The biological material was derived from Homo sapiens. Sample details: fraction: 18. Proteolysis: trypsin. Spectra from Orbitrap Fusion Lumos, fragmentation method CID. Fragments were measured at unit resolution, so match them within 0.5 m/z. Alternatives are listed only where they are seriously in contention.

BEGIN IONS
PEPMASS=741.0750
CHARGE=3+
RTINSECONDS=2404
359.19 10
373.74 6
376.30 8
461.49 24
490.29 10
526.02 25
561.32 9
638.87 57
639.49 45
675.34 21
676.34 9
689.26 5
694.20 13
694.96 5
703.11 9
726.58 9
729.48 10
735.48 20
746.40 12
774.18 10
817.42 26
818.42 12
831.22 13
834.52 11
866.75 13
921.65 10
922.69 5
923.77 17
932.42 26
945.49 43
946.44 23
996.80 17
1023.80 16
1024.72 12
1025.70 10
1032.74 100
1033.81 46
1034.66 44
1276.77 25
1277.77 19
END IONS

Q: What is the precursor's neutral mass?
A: The neutral mass is 2220.203 Da, from (m/z − 1.00728) × 3.

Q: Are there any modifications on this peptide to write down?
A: Yes, the peptide is modified: a TMT 6/10/11-plex tag on the N-terminus, a TMT 6/10/11-plex tag on K13 and a TMT 6/10/11-plex tag on K14.

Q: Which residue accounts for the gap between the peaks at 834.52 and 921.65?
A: Spacing 87.13 -> serine (S), residue mass 87.03.

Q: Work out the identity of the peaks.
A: y1 376.30 | y3 834.52 | y4 921.65 | y4^2 461.49 | y5^2 526.02 | y7 1276.77 | y7^2 638.87 | y8^2 703.11 | y10^2 774.18 | y11^2 831.22 | y12^2 866.75 | y13^2 932.42 | b1 359.19 | b2 490.29 | b3 561.32 | b4 675.34 | b5 746.40 | b5^2 373.74 | b6 817.42 | b7 945.49 | b13^2 923.77 | b11^2 or y8-H2O^2 694.20 | y9-H2O^2 or b5-NH3 729.48 | p-H2O^3 735.48 | b4 iso1 676.34 | b6 iso1 818.42 | y4 iso1 922.69 | b7 iso1 946.44 | y7 iso1 1277.77

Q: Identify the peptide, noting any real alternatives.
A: [TMT6plex]-EMANAAQPEESTK[TMT6plex]K[TMT6plex]
Confidence: almost certain

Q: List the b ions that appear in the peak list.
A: b1, b2, b3, b4, b5, b6, b7 and b13.